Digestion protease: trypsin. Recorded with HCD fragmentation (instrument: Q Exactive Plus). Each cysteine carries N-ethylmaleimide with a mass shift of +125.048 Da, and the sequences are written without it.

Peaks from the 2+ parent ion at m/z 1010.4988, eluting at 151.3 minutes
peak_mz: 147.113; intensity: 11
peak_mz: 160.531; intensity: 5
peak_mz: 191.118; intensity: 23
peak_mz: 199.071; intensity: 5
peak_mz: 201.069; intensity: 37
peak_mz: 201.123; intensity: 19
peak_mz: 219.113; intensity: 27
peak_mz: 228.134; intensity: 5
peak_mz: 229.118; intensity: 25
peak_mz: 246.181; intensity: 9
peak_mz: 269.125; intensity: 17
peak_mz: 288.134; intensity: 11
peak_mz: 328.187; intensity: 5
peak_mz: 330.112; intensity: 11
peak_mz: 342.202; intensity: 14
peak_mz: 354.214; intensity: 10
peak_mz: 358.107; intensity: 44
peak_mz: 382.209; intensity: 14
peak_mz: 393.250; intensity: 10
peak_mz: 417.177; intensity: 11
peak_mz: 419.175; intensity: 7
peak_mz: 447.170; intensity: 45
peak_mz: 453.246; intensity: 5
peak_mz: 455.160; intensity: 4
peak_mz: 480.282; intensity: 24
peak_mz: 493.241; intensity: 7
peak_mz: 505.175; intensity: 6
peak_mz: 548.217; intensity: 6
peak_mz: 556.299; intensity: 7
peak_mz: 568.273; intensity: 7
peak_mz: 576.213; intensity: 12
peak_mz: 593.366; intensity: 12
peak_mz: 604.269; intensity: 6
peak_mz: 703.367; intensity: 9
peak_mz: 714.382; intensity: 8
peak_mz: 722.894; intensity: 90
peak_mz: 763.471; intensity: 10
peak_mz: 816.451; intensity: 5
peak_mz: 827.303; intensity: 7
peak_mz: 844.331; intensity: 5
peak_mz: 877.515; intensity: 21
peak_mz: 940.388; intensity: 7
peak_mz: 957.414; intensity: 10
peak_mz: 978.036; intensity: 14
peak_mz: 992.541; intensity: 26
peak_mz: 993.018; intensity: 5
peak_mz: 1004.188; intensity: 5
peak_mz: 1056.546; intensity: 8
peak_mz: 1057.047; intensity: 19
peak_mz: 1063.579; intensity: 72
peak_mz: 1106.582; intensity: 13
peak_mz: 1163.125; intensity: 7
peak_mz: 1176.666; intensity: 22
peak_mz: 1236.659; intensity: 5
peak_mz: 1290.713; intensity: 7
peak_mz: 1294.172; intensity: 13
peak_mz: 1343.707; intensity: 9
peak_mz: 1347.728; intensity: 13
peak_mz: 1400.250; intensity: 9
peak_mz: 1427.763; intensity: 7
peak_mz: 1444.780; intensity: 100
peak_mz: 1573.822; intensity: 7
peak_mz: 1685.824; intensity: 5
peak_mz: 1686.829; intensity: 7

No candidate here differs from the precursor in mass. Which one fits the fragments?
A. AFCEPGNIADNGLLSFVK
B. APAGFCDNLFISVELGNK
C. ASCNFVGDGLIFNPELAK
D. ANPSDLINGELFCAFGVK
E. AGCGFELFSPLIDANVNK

AFCEPGNIADNGLLSFVK, option A.

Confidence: 99%
Annotation: 147.113: y1, 246.181: y2, 393.250: y3, 480.282: y4, 593.366: y5, 763.471: y7, 877.515: y8, 992.541: y9, 1063.579: y10, 1176.666: y11, 1290.713: y12, 1347.728: y13, 1444.780: y14, 722.894: y14²⁺, 1573.822: y15, 219.113: b2, 447.170: b3, 576.213: b4, 844.331: b7, 957.414: b8, 1427.763: y14-NH3, 714.382: y14-NH3²⁺, 827.303: b7-NH3, 940.388: b8-NH3, 191.118: a2, 419.175: a3, 548.217: a4, 201.123: internal-LS, 228.134: internal-NI, 269.125: internal-PGN, 330.112: internal-CE-CO, 358.107: internal-CE, 382.209: internal-PGNI, 453.246: internal-PGNIA, 455.160: internal-CEP, 505.175: internal-FCE, 568.273: internal-PGNIAD